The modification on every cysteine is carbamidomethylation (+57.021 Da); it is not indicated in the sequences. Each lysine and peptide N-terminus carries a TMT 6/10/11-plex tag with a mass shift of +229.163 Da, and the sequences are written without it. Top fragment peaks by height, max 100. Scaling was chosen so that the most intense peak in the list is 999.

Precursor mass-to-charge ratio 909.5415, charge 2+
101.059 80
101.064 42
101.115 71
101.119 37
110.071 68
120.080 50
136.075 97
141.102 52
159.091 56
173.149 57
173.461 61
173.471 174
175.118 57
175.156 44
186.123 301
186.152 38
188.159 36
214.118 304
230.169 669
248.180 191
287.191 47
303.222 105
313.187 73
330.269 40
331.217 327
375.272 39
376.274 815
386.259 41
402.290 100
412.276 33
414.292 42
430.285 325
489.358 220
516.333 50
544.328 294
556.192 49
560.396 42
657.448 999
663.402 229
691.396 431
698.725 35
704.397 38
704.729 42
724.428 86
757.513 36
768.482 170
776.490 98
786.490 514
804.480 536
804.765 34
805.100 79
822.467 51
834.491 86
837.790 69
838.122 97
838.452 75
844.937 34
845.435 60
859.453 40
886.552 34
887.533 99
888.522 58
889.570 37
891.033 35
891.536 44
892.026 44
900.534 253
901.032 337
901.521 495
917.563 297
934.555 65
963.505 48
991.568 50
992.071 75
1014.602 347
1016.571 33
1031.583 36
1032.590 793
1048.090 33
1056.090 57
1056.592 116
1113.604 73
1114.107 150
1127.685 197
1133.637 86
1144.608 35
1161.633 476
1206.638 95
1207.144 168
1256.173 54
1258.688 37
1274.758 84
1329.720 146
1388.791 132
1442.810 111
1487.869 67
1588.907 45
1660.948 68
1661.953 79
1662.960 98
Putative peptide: TVNFLLDEPAIK
Posterior probability: 99%
Alternative assignments: none
Modifications: only the fixed ones | Formula: C79[13C]8H142N16[15N]2O23 | Monoisotopic mass: 1817.0704 Da | Precursor error: -1.1 ppm | Intensity explained: 72% | Precursor neutral mass: 1817.068 Da | Residues whose order the peaks leave open: none
Fragment ions:
immonium F 120.080
VN-CO internal 186.123
VN internal 214.118
cleaved tag 230.169
a1 303.222
b1 331.217
y1 376.274
a2 402.290
b2-H2O 412.276
b2 430.285
y2 489.358
a3 516.333
b3 544.328
y3 560.396
y4 657.448
a4 663.402
b4 691.396
y5-H2O 768.482
a5 776.490
y5 786.490
b5 804.480
a6 889.570
parent-H2O²⁺ 900.534
parent-NH3²⁺ 901.032
y6 901.521
b6 917.563
y7 1014.602
b7 1032.590
y8 1127.685
a8 1133.637
b8-NH3 1144.608
b8 1161.633
b9 1258.688
y9 1274.758
b10 1329.720
y10 1388.791
b11 1442.810
y11 1487.869

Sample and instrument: The analysed material came from Thermochaetoides thermophila. The enzyme used for digestion was trypsin. Instrument: Q Exactive Plus, HCD.